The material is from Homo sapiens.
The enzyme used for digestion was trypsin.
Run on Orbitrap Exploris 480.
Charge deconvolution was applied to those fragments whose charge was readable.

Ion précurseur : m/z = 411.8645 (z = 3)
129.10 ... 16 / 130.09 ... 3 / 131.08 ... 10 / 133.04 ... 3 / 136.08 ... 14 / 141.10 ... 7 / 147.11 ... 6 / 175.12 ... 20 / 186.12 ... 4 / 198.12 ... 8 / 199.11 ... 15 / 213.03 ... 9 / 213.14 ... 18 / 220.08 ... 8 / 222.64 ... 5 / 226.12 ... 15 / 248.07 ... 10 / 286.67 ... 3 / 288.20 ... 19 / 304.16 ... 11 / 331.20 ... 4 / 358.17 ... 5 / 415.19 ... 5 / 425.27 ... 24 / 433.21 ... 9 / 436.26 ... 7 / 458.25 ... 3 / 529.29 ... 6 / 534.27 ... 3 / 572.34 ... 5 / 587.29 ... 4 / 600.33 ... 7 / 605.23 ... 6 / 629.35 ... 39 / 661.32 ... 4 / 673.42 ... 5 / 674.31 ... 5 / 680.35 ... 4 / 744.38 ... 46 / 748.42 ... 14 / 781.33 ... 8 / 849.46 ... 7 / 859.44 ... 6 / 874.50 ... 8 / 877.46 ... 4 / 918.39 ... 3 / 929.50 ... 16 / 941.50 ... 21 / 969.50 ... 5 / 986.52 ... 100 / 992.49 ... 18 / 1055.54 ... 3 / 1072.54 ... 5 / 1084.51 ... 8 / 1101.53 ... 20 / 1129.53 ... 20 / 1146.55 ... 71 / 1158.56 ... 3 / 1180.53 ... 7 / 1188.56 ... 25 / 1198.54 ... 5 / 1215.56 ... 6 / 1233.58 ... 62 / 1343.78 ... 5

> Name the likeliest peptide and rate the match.
SC[+57.0215]GK[+57.0215]DGFHIR (90%)

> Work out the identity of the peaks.
| m/z | ion |
|---|---|
| 986.52 | y8 |
| 1146.55 | y9 |
| 1233.58 | parent |
| 744.38 | y6 |
| 629.35 | y5 |
| 425.27 | y3 |
| 175.12 | y1 |
| 1129.53 | y9-NH3 |
| 288.20 | y2 |
| 213.14 | y3++ |
| 929.50 | y7 |
| 248.07 | b2 |
| 220.08 | a2 |
| 605.23 | b5 |
| 572.34 | y4 |
| 358.17 | int GK[+57.0215]D |
| 415.19 | int GK[+57.0215]DG |
| 969.50 | y8-NH3 |
| 133.04 | immonium C(cam) |
| 286.67 | y4++ |

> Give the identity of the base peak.
mz=986.52; ion=y8; description=the last 8 residues (GKDGFHIR), charge 1+

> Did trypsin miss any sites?
None.